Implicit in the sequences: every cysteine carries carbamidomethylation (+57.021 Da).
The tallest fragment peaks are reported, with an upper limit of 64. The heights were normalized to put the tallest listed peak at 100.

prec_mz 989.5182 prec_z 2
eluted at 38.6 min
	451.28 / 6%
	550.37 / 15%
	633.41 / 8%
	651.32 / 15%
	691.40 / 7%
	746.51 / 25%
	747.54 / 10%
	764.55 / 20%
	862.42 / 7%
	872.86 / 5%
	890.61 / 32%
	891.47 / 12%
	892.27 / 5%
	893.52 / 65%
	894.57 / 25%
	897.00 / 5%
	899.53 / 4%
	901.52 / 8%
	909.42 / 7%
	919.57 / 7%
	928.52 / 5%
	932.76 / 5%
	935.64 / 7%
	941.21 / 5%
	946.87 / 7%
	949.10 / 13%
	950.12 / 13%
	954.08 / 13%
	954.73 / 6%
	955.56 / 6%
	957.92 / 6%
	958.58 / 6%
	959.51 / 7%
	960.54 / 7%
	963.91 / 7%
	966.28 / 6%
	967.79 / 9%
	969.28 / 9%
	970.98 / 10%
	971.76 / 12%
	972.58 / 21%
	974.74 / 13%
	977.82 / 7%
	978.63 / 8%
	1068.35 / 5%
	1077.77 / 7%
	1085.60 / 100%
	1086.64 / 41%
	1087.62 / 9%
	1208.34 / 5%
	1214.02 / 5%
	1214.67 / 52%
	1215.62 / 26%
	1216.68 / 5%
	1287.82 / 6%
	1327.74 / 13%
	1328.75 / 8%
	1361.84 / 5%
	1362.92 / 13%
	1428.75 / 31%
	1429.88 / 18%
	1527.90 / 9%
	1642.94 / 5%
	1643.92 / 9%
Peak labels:
691.40  y5
901.52  y7 +PI
1085.60  y9 +PS
1214.67  y10 +E
1327.74  y11 +I
1428.75  y12 +T
1527.90  y13 +V
1642.94  y14 +D
890.61  y15^2 +H
451.28  b4
550.37  b5 +V
651.32  b6 +T
764.55  b7 +I
893.52  b8 +E
1287.82  b12
633.41  b6-H2O
746.51  b7-H2O
972.58  b9-H2O
747.54  b7-H2O M+1
894.57  b8 M+1
1086.64  y9 M+1
1215.62  y10 M+1
1328.75  y11 M+1
1429.88  y12 M+1
Proposed peptide: VVHDVTIEPSPIWMQAR (99%)
Modified residues: none
Matched intensity: 65%
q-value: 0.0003
Observed mass: 1977.022 Da
Order not shown by the fragments: P9-S10, P11-I12, W13-R17

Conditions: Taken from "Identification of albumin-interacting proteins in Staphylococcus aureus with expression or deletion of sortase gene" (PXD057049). Species of origin: Staphylococcus aureus. Conditions of this sample: genotype: srtA deletion; treatment: albumin bait; extract: albumin pull-down. The sample was digested using trypsin. Peptides were fragmented with CID and the spectra were recorded on LTQ Orbitrap Elite. Low-resolution MS/MS; allow 0.5 m/z on fragment masses.